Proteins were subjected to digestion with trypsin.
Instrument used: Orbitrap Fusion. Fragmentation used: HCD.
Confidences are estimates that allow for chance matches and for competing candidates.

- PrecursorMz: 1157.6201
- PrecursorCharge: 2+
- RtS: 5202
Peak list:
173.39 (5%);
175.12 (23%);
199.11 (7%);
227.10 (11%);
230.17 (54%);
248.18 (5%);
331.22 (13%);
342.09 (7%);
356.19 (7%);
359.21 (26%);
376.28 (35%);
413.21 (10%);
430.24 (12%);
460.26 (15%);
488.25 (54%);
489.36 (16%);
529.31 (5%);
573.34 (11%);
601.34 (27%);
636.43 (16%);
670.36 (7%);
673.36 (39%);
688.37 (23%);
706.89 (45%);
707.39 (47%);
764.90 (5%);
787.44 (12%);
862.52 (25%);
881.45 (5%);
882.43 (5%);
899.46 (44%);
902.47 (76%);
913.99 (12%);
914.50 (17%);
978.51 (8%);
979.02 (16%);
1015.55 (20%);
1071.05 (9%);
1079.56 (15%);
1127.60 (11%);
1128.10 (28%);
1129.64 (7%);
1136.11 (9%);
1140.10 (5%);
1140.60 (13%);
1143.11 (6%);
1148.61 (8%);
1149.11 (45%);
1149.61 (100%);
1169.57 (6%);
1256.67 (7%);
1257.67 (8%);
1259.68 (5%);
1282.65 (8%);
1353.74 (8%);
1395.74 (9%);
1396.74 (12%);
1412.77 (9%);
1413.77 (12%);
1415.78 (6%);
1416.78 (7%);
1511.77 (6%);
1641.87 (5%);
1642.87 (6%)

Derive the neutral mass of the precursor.
The m/z less the proton mass (1.00728), all multiplied by 2, is 2313.226 Da.

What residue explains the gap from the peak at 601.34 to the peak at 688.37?
Gap: 87.03 | Match: serine (S) | Residue mass: 87.03

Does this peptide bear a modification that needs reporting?
Yes: a TMT 6/10/11-plex tag on the N-terminus.

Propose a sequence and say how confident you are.
1. [TMT6plex]-EEISVDILMRPEGSVGPTR (confidence 0.99)

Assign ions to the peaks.
175.12 -> y1, 430.24 -> y4, 529.31 -> y5, 673.36 -> y7, 899.46 -> y9, 1412.77 -> y13, 706.89 -> y13 2+, 913.99 -> y17 2+, 978.51 -> y18 2+, 359.21 -> b1, 488.25 -> b2, 601.34 -> b3, 688.37 -> b4, 787.44 -> b5, 902.47 -> b6, 1015.55 -> b7, 1259.68 -> b9, 1415.78 -> b10, 1641.87 -> b12, 356.19 -> y3-NH3, 413.21 -> y4-NH3, 881.45 -> y9-H2O, 882.43 -> y9-NH3, 1169.57 -> y11-NH3, 1282.65 -> y12-NH3, 1395.74 -> y13-NH3, 670.36 -> b4-H2O, 331.22 -> a1, 460.26 -> a2, 573.34 -> a3, 1148.61 -> precursor-H2O 2+, 1149.11 -> precursor-NH3 2+, 199.11 -> internal-PT, 227.10 -> internal-PE, 230.17 -> cleaved tag, 707.39 -> y13 2+ iso1, 914.50 -> y17 2+ iso1, 979.02 -> y18 2+ iso1, 1149.61 -> precursor-NH3 2+ iso1, 1396.74 -> y13-NH3 iso1, 1413.77 -> y13 iso1, 1416.78 -> b10 iso1, 1642.87 -> b12 iso1

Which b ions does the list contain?
b1, b2, b3, b4, b5, b6, b7, b9, b10 and b12.